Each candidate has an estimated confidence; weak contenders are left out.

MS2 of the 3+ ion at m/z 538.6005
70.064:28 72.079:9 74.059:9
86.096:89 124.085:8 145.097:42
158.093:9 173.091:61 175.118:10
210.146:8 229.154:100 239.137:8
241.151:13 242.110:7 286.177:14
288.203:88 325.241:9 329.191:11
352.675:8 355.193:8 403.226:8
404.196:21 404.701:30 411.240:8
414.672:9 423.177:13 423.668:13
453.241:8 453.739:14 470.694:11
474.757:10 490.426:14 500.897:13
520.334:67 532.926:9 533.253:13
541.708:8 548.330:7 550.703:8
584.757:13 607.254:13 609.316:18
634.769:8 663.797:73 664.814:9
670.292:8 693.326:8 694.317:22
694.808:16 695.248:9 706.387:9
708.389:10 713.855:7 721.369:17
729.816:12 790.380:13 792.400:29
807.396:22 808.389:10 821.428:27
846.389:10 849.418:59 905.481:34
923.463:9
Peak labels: 175.12 -> y1 +R; 288.20 -> y2 +L; 403.23 -> y3 +D; 404.20 -> y7^2; 694.32 -> y12^2; 807.40 -> b7; 158.09 -> y1-NH3; 693.33 -> y6-NH3; 790.38 -> b7-NH3; 532.93 -> p-NH3^3; 70.06 -> imm(P); 86.10 -> imm(L/I)
Call: LLSNLLDPGSYDLR with a calcium ion in place of two protons (+37.947 Da); the site is not settled (prob. 40%)
Measured neutral mass: 1612.780 Da

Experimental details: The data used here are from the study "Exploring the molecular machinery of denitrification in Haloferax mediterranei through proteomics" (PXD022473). Source organism: Haloferax mediterranei ATCC 33500. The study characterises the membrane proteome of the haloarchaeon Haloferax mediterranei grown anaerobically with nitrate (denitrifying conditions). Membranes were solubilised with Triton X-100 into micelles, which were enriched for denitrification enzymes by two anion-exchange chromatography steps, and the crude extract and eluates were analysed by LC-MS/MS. Digestion: trypsin. The data were collected using CID fragmentation.